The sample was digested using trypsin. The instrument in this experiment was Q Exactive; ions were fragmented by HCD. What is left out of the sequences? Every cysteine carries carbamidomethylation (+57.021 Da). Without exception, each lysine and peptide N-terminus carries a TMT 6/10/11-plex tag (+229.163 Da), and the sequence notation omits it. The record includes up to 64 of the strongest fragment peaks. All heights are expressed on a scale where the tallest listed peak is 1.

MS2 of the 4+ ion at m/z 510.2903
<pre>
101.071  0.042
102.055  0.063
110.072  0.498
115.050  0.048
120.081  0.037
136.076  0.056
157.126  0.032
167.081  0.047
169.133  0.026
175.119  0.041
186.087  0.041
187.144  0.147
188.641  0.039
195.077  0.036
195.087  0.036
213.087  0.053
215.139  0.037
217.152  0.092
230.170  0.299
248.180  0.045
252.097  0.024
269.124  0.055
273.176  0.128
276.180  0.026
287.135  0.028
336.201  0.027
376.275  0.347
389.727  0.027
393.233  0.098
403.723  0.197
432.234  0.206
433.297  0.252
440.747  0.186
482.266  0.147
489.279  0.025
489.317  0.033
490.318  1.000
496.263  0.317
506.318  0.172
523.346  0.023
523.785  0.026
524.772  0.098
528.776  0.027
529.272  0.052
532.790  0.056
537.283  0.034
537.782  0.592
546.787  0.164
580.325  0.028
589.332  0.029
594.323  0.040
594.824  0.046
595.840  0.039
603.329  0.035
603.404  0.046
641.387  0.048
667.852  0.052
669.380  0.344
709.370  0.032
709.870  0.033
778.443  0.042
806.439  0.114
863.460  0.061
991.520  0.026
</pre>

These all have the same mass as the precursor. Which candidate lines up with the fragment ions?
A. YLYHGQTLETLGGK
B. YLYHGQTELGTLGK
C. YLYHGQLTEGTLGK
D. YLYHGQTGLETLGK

A, which is YLYHGQTLETLGGK.

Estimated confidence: 0.99
Explained peaks: 490.318 is y(3) | 537.782 is b(7)-H2O²⁺ | 110.072 is imm. H | 376.275 is y(1) | 669.380 is b(3) | 496.263 is b(6)²⁺ | 230.170 is tag ion | 433.297 is y(2) | 432.234 is b(5)²⁺ | 403.723 is b(4)²⁺ | 506.318 is b(2) | 546.787 is b(7)²⁺ | 187.144 is int(TL-CO) | 806.439 is b(4) | 393.233 is b(1) | 217.152 is y(2)²⁺ | 102.055 is imm. E | 863.460 is b(5) | 136.076 is imm. Y | 269.124 is int(GQT-H2O) | 667.852 is b(9)²⁺ | 115.050 is int(GG) | 641.387 is a(3) | 594.824 is b(8)-H2O²⁺ M+1 | 603.404 is y(4) | 778.443 is a(4) | 101.071 is imm. Q | 186.087 is int(GQ) | 594.323 is b(8)-H2O²⁺ | 188.641 is y(1)²⁺ | 215.139 is int(TL) | 195.087 is int(HG) | 603.329 is b(8)²⁺ | 709.870 is b(10)-H2O²⁺ M+1 | 709.370 is b(10)-H2O²⁺ | 287.135 is int(GQT) | 991.520 is b(6)